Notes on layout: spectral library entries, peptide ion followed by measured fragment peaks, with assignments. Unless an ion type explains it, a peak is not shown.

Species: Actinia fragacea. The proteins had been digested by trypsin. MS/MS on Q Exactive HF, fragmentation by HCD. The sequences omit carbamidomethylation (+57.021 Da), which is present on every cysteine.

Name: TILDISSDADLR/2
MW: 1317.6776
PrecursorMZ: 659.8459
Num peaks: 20
175.118 9 y1
183.112 4 internal-IS-H2O
187.143 100 a2
197.128 4 b2-H2O
201.122 14 internal-IS
215.138 61 b2
229.117 15 internal-LD
288.202 35 y2
300.154 24 internal-ADL
328.221 5 b3
342.201 5 internal-ILD
425.237 6 b4-H2O
443.248 13 b4
474.264 12 y4
589.290 4 y5
676.321 18 y6
763.354 51 y7
876.438 29 y8
991.464 41 y9
1104.548 58 y10
Confidence in the match: 0.99

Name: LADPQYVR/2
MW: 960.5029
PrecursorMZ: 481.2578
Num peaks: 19
101.071 4 immonium Q
136.075 11 immonium Y
157.133 31 a2
158.092 2 y1-NH3
175.118 15 y1
185.091 4 internal-DP-CO
185.128 21 b2
213.086 2 internal-DP
226.118 5 internal-PQ
274.187 3 y2
300.154 8 b3
323.170 5 y5-NH3^2
331.683 19 y5^2
437.250 8 y3
565.307 11 y4
645.332 4 y5-NH3
662.359 100 y5
777.385 16 y6
848.423 12 y7
Confidence in the match: 0.99

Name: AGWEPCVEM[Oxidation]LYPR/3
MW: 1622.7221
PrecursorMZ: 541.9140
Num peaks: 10
129.065 17 b2
133.042 24 immonium C(cam)
136.075 33 immonium Y
159.091 100 immonium W
272.171 39 y2
315.144 25 b3
435.232 37 y3
548.315 37 y4
760.393 37 y6-CH4SO
824.393 30 y6
Confidence in the match: 0.99

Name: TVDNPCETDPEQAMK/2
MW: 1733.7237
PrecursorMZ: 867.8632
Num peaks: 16
129.102 18 y1-H2O
147.112 21 y1
173.128 69 a2
201.122 28 b2
258.090 21 internal-PC
316.148 18 b3
355.160 14 internal-PEQ
430.190 19 b4
477.248 14 y4
653.272 70 y11^2
703.340 100 y6
818.365 19 y7
919.408 27 y8
1048.456 29 y9
1208.484 19 y10
1305.541 92 y11
Confidence in the match: 0.99